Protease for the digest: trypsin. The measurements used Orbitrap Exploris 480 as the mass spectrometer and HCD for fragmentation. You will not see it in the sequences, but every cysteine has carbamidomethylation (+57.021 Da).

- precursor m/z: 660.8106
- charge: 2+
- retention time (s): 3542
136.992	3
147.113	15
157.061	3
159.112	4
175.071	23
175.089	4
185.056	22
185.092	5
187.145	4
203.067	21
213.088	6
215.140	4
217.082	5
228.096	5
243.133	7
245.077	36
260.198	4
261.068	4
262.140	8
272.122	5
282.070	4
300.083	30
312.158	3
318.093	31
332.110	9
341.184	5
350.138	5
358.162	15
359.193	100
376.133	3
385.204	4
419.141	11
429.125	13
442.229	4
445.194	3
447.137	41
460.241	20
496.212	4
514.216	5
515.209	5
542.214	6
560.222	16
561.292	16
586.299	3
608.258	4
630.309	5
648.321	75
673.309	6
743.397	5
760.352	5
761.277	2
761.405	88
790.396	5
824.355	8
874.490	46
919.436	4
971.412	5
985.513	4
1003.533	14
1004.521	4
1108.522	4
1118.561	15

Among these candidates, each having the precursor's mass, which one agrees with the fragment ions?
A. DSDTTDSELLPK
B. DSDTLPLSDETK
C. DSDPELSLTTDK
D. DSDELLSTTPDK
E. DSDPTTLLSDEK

D, i.e. DSDELLSTTPDK. Count of matched b and y ions: 6 for A, 6 for B, 6 for C, 15 for D and 5 for E.

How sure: 99%
Fragment matches:
147.113  y1
175.071  a2
185.056  b2-H2O
185.092  internal-PD-CO
203.067  b2
213.088  internal-PD
215.140  internal-EL-CO
217.082  internal-DE-CO
243.133  internal-EL
245.077  internal-DE
262.140  y2
300.083  b3-H2O
318.093  b3
332.110  internal-SDE
341.184  y3-H2O
358.162  internal-DEL
359.193  y3
419.141  a4
429.125  b4-H2O
442.229  y4-H2O
445.194  internal-SDEL
447.137  b4
460.241  y4
542.214  b5-H2O
560.222  b5
561.292  y5
630.309  y6-H2O
648.321  y6
673.309  b6
743.397  y7-H2O
761.405  y7
874.490  y8
985.513  y9-H2O
1003.533  y9
1118.561  y10